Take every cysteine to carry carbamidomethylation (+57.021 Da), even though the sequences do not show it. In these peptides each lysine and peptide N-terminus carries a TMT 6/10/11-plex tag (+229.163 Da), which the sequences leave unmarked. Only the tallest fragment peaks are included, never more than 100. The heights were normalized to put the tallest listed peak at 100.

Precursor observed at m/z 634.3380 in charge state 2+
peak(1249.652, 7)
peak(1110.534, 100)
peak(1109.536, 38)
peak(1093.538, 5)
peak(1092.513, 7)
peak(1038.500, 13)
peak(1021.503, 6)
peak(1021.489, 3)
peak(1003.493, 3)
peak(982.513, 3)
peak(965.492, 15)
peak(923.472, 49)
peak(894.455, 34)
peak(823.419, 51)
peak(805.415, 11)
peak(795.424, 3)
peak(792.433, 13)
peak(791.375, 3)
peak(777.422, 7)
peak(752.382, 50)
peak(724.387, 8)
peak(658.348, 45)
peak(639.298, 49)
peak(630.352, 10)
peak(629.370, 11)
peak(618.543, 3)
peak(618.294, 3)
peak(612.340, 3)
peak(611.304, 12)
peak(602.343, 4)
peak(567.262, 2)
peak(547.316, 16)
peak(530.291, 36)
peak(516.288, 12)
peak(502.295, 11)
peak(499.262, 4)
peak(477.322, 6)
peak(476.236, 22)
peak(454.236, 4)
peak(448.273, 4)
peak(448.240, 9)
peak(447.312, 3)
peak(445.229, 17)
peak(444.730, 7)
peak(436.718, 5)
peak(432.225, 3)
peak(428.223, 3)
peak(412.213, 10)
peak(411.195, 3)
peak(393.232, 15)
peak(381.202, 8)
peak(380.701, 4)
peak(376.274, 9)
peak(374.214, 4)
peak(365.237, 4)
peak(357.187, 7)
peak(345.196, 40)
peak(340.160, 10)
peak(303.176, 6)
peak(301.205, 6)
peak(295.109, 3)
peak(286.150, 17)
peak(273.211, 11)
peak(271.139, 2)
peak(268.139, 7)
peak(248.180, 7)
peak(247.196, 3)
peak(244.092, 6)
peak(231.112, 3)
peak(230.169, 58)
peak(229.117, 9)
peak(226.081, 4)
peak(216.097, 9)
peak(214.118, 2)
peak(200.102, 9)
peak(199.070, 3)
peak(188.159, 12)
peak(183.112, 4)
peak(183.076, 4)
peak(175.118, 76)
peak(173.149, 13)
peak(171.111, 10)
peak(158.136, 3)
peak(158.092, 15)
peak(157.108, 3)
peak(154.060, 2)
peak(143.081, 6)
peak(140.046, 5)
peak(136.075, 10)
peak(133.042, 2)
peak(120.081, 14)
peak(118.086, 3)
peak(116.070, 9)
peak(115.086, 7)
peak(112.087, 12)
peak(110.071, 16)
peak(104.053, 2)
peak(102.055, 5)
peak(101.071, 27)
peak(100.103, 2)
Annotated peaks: {"175.118": "y1 +R", "303.176": "y2 +Q", "374.214": "y3 +A", "516.288": "y5 +AA", "629.370": "y6 +I", "792.433": "y7 +Y", "923.472": "y8 +M", "345.196": "b1 +D", "476.236": "b2 +M", "639.298": "b3 +Y", "752.382": "b4 +I", "823.419": "b5 +A", "894.455": "b6 +A", "965.492": "b7 +A", "157.108": "y1-H2O", "158.092": "y1-NH3", "286.150": "y2-NH3", "357.187": "y3-NH3", "428.223": "y4-NH3", "499.262": "y5-NH3", "612.340": "y6-NH3", "805.415": "b5-H2O", "448.240": "a2", "611.304": "a3", "724.387": "a4", "795.424": "a5", "115.086": "int. AA-CO", "143.081": "int. AA", "200.102": "int. AQ", "214.118": "int. AAA", "271.139": "int. AAQ", "295.109": "int. MY", "101.071": "Q immonium", "104.053": "M immonium", "112.087": "R-NH3 immonium", "136.075": "Y immonium", "230.169": "intact tag"}
Matches:
1. DMYIAAAQR, 0.99
Elemental formula: C52[13C]4H91N14[15N]O16S; Explained intensity: 52%; Bond coverage: 8 of 8; Protein: Peroxisomal targeting signal 1 receptor (NEMVEDRAFT_v1g179130, A7RKW5); Protein positions: 432-440; Order not fixed by the main ion series: none

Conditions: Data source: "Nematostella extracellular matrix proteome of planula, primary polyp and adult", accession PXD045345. The sample comes from Nematostella vectensis. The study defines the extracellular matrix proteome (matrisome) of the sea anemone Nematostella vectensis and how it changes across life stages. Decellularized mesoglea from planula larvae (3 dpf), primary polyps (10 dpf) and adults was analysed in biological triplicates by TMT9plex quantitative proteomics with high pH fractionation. The sample: material: decellularized mesoglea (extracellular matrix). Digestion of the proteins employed trypsin. Analysis was carried out on Q Exactive.